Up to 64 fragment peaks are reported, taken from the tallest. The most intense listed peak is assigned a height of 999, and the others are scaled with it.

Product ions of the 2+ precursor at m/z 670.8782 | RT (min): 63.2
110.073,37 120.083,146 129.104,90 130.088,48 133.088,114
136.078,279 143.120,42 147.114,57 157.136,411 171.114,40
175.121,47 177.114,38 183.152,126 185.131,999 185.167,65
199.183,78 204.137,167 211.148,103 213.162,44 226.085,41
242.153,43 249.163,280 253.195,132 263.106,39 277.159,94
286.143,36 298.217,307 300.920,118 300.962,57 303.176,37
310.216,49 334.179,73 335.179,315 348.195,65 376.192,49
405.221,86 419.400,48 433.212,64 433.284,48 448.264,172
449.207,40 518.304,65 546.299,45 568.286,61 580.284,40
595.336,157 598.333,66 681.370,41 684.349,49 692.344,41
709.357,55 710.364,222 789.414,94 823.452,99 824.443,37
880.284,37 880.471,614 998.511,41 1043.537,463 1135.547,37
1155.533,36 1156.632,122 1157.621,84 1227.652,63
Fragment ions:
120.083  immonium F
129.104  y1-H2O
130.088  y1-NH3
136.078  immonium Y
143.120  GI-CO internal
147.114  y1
157.136  a2
171.114  GI internal
185.131  b2
249.163  LY-CO internal
263.106  DF internal
277.159  LY internal
286.143  GID internal
298.217  b3
334.179  LYG internal
335.179  y2
348.195  ALY internal
376.192  IDF internal
405.221  ALYG internal
433.212  GIDF internal
448.264  y3
449.207  YGID internal
518.304  b5
595.336  y4
710.364  y5
823.452  y6
880.471  y7
1043.537  y8
1156.632  y9
1227.652  y10
Sequences that fit:
#1 IALYGIDFLM[Carbamidomethyl]K	leaning
Observed mass: 1339.742 Da

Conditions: Experimental condition: material: bacterial cells; medium: meat simulation medium; time: exponential growth phase. Proteins were subjected to digestion with trypsin. MS/MS on Q Exactive HF-X, fragmentation by HCD.